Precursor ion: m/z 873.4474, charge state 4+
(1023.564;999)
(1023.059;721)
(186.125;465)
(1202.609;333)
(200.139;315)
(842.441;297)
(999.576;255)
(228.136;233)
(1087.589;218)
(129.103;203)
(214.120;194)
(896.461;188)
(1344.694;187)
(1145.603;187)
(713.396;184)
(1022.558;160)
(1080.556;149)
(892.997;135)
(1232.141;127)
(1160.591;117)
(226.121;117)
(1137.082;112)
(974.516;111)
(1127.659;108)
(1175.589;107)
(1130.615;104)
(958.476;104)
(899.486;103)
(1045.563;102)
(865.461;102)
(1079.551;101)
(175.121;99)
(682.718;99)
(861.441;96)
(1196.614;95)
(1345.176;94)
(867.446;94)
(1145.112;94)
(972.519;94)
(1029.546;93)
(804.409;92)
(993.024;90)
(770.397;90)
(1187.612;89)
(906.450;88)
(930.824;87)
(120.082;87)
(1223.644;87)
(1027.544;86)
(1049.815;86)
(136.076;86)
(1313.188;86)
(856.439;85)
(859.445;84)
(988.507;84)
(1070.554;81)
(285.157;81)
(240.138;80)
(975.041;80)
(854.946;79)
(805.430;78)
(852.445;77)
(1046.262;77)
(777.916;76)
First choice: NIGYGVVTPQLEEM[+15.9949]FLEEPELVKQGGHYGIK
Confidence in the match: 90%
Alternative assignments: none
Formula: C158H244N38O49S
Calculated monoisotopic mass: 3489.7490 Da
Intensity explained: 21%
Bond coverage: 9 of 30
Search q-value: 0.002
Protein match: Stage IV sporulation protein A (DEACI_2607, A0A8S0Y3G1)
Residues: 364-394
Precursor neutral mass: 3489.760 Da
Order taken from the database: N1-I2, Y4-T8, P9-Q10, L11-M14, F15-L16, P19-K23, Q24-K31
Fragment matches: 859.445 -> y8 | 713.396 -> y13++ | 777.916 -> y14++ | 842.441 -> y15++ | 972.519 -> y17++ | 896.461 -> y23+++ | 228.136 -> b2 | 285.157 -> b3 | 1029.546 -> b10 | 129.103 -> y1-H2O | 200.139 -> a2 | 120.082 -> immonium F | 136.076 -> immonium Y

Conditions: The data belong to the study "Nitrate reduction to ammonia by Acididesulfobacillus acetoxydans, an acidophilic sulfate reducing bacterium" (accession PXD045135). The sample material stems from Acididesulfobacillus acetoxydans. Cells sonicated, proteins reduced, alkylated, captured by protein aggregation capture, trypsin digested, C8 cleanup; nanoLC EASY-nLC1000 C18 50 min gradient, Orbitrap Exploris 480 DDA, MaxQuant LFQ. The sample: strain: DSM 29876; material: cells; medium: anoxic basal medium with glycerol and yeast extract; time: mid-exponential phase; treatment: sulfate as electron acceptor (20 mM sulfate). Cleaved with trypsin. These are HCD spectra acquired on Orbitrap Exploris 480.